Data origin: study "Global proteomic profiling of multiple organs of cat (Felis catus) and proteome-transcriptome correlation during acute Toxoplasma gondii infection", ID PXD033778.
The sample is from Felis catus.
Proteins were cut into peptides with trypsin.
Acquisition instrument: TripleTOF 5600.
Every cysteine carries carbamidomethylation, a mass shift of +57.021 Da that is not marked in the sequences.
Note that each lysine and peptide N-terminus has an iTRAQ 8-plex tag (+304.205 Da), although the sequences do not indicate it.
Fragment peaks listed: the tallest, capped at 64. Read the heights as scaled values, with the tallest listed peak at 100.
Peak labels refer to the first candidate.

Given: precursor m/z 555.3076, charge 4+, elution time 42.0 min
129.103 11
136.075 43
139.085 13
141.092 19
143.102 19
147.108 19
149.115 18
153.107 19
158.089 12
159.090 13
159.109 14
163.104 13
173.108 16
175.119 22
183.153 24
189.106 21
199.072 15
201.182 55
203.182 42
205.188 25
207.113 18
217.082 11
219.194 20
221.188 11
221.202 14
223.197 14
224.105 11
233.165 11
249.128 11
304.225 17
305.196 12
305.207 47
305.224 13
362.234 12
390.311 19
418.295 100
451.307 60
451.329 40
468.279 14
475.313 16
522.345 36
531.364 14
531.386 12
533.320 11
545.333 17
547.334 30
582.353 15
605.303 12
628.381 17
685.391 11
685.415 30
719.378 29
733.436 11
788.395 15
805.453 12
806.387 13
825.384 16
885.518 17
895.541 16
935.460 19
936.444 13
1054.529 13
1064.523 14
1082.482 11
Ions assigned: b1 (418.295), y1 (451.307), intact tag (305.207), Imm-Y (136.075), y2 (522.345), b2 (547.334), y3 (685.415), b4 (719.378), b6 (935.460), y5 (895.541), b5-H2O (788.395), b7-H2O (1064.523)
Match: LEGDSEFLQPLYAK
Reliability: 0.99
PTMs: only the fixed ones
Chemical formula: C88[13C]14H160N22[15N]2O30
Monoisotopic mass: 2217.2143 Da
Precursor mass error: -5.8 ppm
Share of listed intensity explained: 34%
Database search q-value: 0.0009
From protein: Sarcoglycan delta (SGCD, A0ABI7WPU2)
Residues: 120-133
Neutral mass: 2217.201 Da
Order not shown by the fragments: G3-D4, S5-E6, F7-Q9, P10-L11